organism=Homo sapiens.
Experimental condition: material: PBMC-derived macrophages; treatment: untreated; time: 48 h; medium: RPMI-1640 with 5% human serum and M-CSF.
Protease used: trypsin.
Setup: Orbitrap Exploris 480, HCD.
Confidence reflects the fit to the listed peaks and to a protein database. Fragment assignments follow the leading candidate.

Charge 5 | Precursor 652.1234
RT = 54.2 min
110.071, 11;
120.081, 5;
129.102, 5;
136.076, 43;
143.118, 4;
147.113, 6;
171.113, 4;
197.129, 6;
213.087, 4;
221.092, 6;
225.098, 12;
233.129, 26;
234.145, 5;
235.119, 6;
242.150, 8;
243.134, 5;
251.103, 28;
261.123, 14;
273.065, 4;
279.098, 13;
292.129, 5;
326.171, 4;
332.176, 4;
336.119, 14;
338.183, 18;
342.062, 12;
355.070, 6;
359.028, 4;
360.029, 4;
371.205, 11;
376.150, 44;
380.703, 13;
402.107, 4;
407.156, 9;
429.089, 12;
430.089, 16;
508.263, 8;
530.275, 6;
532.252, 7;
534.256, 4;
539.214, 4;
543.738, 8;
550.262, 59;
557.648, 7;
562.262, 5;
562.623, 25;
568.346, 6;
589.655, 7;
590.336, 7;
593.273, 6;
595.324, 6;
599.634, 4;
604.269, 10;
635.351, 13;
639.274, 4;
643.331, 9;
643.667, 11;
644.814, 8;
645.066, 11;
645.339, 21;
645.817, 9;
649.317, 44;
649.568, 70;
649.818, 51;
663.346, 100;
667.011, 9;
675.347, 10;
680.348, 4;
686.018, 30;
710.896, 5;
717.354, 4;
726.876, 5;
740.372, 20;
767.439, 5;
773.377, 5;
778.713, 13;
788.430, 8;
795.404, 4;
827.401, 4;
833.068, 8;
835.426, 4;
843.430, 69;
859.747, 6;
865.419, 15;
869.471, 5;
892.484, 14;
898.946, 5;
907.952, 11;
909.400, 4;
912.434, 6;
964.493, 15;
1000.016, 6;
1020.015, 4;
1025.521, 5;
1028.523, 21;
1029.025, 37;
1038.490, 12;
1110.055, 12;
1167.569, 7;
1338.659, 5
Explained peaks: 147.113 -> y1; 234.145 -> y2; 371.205 -> y3; 508.263 -> y4; 912.434 -> y7; 1025.521 -> y8; 1338.659 -> y11; 530.275 -> y13³⁺; 843.430 -> y14²⁺; 562.623 -> y14³⁺; 907.952 -> y15²⁺; 964.493 -> y16²⁺; 643.331 -> y16³⁺; 1000.016 -> y17²⁺; 667.011 -> y17³⁺; 1028.523 -> y18²⁺; 686.018 -> y18³⁺; 1110.055 -> y19²⁺; 740.372 -> y19³⁺; 1167.569 -> y20²⁺; 778.713 -> y20³⁺; 833.068 -> y21³⁺; 865.419 -> y22³⁺; 225.098 -> b2; 338.183 -> b3; 550.262 -> b5; 663.346 -> b6; 332.176 -> b6²⁺; 380.703 -> b7²⁺; 1038.490 -> b9; 129.102 -> y1-H2O; 898.946 -> y15-H2O²⁺; 1020.015 -> y18-NH3²⁺; 532.252 -> b5-H2O; 645.339 -> b6-H2O; 635.351 -> a6; 213.087 -> internal PD; 221.092 -> internal YG; 233.129 -> internal PY-CO; 235.119 -> internal PH; 242.150 -> internal QI; 243.134 -> internal LE; 251.103 -> internal YD-CO; 261.123 -> internal PY; 279.098 -> internal YD; 292.129 -> internal YGA; 326.171 -> internal LPD; 336.119 -> internal DYG; 376.150 -> internal PYD; 407.156 -> internal DYGA; 539.214 -> internal PYDY; 110.071 -> imm(H); 136.076 -> imm(Y); 643.667 -> y16³⁺ M+1; 1029.025 -> y18²⁺ M+1
Sequence: HSLPDLPYDYGALEPHINAQIM(+31.99)QLHHSK
Probability: 90%
Molecular formula: C145H218N40O44S; Calculated monoisotopic mass: 3255.5771 Da; Matched intensity: 67%; Species: Homo sapiens